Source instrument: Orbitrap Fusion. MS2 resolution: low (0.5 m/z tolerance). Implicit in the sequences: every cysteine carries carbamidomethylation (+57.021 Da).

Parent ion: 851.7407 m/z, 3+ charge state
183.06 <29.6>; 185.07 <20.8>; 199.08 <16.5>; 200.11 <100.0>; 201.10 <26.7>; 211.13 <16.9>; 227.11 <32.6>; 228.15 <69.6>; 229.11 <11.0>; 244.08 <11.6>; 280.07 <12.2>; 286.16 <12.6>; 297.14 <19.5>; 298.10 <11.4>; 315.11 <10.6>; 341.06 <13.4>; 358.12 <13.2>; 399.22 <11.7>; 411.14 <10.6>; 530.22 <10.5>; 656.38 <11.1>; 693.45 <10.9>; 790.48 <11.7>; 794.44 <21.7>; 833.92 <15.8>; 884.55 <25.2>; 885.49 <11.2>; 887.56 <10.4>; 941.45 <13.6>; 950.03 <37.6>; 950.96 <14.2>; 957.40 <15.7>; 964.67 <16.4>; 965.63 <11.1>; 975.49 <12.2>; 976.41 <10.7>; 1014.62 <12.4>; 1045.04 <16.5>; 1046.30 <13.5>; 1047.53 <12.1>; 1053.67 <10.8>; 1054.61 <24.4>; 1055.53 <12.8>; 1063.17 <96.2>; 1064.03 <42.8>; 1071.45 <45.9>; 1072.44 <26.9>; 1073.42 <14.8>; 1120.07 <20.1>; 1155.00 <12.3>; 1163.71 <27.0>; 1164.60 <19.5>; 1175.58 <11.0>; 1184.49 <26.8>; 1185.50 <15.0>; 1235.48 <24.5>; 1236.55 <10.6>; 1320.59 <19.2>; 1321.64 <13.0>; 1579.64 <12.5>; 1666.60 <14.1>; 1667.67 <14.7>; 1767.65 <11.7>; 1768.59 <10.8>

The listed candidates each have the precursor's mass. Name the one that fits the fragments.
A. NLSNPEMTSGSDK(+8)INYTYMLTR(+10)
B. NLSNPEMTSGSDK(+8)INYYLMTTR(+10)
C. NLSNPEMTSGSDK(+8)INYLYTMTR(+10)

A.

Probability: 99%
Explained peaks: 200.11 is a2, 1063.17 is y18(2+), 228.15 is b2, 1071.45 is y8, 950.03 is y16(2+), 1163.71 is y20(2+), 1072.44 is y8+i, 1184.49 is y9, 884.55 is y15(2+), 794.44 is y6, 185.07 is y1, 1120.07 is y19(2+), 297.14 is b3-H2O, 1320.59 is y10, 211.13 is b2-NH3, 833.92 is y14(2+), 957.40 is y7, 1185.50 is y9+i, 1667.67 is y14+i, 1666.60 is y14, 1321.64 is y10+i, 286.16 is y2, 1579.64 is y13, 1014.62 is y17(2+), 399.22 is y3, 1767.65 is y15, 693.45 is y5, 1768.59 is y15+i, 315.11 is b3, 411.14 is b4-H2O, 530.22 is y4